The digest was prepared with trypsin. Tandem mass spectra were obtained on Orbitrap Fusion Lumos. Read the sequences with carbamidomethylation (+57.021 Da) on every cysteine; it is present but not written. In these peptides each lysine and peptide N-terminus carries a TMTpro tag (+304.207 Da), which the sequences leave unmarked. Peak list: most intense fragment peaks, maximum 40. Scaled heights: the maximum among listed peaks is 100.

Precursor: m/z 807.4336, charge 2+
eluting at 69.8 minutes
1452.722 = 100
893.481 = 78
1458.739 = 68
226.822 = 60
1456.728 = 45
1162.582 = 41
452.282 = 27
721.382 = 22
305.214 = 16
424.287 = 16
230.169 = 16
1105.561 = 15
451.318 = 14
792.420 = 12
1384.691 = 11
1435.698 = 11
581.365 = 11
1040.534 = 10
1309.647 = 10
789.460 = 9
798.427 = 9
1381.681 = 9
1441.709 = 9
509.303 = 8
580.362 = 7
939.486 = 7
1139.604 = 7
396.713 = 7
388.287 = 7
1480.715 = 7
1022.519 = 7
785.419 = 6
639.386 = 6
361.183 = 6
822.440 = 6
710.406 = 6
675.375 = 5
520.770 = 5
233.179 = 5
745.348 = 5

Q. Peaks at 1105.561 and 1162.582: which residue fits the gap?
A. Taking the difference yields 57.021, in agreement with glycine (G), residue mass 57.021.

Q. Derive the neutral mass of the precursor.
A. Mass (neutral) 1612.853 Da, computed as (m/z − 1.00728) × 2.

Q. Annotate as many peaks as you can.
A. 675.375: y6; 822.440: y7; 893.481: y8; 1105.561: y10; 1162.582: y11; 452.282: b1; 509.303: b2; 721.382: b4; 792.420: b5; 939.486: b6; 1040.534: b7; 1139.604: b8; 1022.519: b7-H2O; 424.287: a1; 798.427: precursor-H2O++; 305.214: cleaved tag

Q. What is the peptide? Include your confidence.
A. FGPDAFTVQATR
Probability correct: 0.99
Also possible: none

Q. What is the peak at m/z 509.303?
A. The ion at m/z 509.303 is b2, corresponding to the first 2 residues (FG), charge 1+.

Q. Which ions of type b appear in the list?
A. b1, b2, b4, b5, b6, b7 and b8.

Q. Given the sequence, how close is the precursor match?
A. Calculation gives m/z 807.4340, hence an error of -0.5 ppm.